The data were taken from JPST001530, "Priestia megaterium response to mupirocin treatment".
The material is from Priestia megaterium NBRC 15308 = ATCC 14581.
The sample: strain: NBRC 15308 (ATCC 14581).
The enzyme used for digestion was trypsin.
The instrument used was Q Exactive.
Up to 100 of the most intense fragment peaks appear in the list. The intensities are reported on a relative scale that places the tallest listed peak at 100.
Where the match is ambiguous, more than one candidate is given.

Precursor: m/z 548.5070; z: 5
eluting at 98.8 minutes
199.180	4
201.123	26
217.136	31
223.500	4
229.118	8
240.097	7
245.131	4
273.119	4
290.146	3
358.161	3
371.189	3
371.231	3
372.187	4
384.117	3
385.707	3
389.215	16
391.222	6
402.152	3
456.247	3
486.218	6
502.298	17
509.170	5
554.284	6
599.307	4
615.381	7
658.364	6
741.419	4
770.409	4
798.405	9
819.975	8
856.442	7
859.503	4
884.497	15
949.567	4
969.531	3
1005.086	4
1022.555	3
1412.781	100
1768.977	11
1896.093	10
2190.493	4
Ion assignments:
290.15 y2+ +DR
389.22 y3+ +V
502.30 y4+ +L
615.38 y5+ +L
859.50 y7+ +PF
1022.56 y8+ +Y
658.36 y10++ +HR
1412.78 y11+ +P
819.98 y13++ +II
884.50 y14++ +E
1896.09 y15+ +K
1005.09 y16++ +I
245.13 b2+ +ML
273.12 y2-NH3+
372.19 y3-NH3+
217.14 a2+
201.12 LD-CO internal
229.12 LD internal
358.16 DIE internal
371.19 IEQ internal
371.23 IKE internal
391.22 PHR internal
486.22 DIEQ internal
554.28 PHRY internal
798.41 PHRYPF internal
Matches: {"MLDIEQIKEIIPHRYPFLLVDR": 0.99}
Modifications: none | Elemental formula: C127H204N32O33S | Monoisotopic mass: 2737.4989 Da | Error: -0.1 ppm | Explained intensity: 81% | Bond coverage: 13 of 21 | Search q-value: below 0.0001 | Protein match: 3-hydroxyacyl-[acyl-carrier-protein] dehydratase FabZ (fabZ, A0A0B6APX7) | Protein positions: 1-22 | Species: Priestia megaterium